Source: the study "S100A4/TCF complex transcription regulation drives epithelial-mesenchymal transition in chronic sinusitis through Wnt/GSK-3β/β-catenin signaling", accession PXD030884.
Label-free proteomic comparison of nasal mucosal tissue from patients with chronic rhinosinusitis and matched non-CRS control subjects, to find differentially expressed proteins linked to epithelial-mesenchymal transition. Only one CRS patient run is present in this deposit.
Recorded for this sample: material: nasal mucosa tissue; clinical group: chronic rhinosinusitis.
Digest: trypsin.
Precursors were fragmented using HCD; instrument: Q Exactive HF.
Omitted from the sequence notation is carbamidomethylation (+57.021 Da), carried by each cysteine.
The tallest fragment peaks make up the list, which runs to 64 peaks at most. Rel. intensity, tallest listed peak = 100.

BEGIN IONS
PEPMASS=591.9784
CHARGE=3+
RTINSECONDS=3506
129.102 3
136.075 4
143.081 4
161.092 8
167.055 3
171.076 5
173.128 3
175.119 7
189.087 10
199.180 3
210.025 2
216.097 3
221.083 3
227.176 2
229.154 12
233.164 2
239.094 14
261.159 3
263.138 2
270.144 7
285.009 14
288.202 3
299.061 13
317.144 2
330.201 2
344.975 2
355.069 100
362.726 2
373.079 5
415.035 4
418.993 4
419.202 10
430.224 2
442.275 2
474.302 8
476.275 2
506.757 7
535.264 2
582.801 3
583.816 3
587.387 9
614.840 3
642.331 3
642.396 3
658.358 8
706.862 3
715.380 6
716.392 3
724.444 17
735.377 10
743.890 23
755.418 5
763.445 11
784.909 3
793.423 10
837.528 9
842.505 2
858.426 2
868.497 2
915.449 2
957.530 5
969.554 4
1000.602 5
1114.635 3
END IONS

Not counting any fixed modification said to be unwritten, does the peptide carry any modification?
No, there is none to report.

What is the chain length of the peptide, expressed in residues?
16 residues.

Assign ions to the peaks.
175.119 -> y1, 288.202 -> y2, 474.302 -> y4, 587.387 -> y5, 724.444 -> y6, 362.726 -> y6^2+, 837.528 -> y7, 1114.635 -> y9, 614.840 -> y10^2+, 658.358 -> y11^2+, 715.380 -> y12^2+, 743.890 -> y13^2+, 793.423 -> y14^2+, 189.087 -> b2, 706.862 -> y12-17^2+, 735.377 -> y13-17^2+, 784.909 -> y14-17^2+, 171.076 -> b2-18, 270.144 -> b3-18, 161.092 -> a2, 136.075 -> Imm-Y

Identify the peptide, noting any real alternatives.
STVGNSNNYLHLSVLR, 0.99

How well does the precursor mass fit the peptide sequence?
The calculated m/z is 591.9796, so the error is -2.0 ppm.

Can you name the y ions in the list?
y1, y2, y4, y5, y6, y7, y9, y10, y11, y12, y13 and y14.

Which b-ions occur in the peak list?
b2.

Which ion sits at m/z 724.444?
m/z 724.444 = y6; the last 6 residues (HLSVLR), charge 1+.